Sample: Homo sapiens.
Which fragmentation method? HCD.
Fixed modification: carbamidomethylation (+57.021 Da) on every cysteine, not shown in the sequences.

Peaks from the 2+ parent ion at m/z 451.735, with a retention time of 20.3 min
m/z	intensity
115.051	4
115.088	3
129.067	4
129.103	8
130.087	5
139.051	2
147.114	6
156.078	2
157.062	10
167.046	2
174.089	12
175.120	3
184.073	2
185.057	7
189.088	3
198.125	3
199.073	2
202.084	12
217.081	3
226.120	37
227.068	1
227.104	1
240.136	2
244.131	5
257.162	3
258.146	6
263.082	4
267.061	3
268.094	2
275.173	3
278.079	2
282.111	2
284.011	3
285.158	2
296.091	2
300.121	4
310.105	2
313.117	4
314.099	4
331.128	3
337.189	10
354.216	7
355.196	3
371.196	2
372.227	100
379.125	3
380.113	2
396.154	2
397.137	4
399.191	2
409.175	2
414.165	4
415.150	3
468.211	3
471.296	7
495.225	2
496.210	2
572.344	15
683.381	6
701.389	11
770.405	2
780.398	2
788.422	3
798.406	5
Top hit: NSETVPQK [near certain]
Mods: none; Chemical formula: C37H63N11O15; Share of listed intensity explained: 71%; Protein match: Interleukin-12 subunit alpha (IL12A, P29459); Taxon: Homo sapiens; Order not fixed by the main ion series: none
What each peak is: 129.103 y1-H2O, 130.087 y1-NH3, 147.114 y1, 174.089 a2, 184.073 b2-H2O, 185.057 b2-NH3, 198.125 int PQ-CO, 202.084 b2, 226.120 int PQ, 257.162 y2-H2O, 258.146 y2-NH3, 275.173 y2, 313.117 b3-H2O, 314.099 b3-NH3, 331.128 b3, 354.216 y3-H2O, 355.196 y3-NH3, 372.227 y3, 414.165 b4-H2O, 415.150 b4-NH3, 471.296 y4, 572.344 y5, 683.381 y6-H2O, 701.389 y6, 770.405 y7-H2O, 788.422 y7